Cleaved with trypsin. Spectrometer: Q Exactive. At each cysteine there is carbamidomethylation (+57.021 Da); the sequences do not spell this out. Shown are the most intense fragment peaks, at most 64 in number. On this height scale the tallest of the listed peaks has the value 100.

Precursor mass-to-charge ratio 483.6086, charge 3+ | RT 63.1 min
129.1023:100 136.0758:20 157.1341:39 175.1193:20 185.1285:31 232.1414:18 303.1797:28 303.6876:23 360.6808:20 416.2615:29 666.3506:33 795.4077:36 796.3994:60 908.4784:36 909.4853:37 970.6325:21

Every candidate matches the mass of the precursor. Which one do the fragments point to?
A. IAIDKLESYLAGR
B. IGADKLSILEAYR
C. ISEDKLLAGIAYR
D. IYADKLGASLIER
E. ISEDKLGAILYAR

A fits best.

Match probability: 99%
Ion assignments:
m/z 157.1341: a2
m/z 909.4853: y8 isotope
m/z 908.4784: y8
m/z 795.4077: y7
m/z 666.3506: y6
m/z 185.1285: b2
m/z 416.2615: y4
m/z 303.1797: y3
m/z 175.1193: y1
m/z 136.0758: imm Y
m/z 232.1414: y2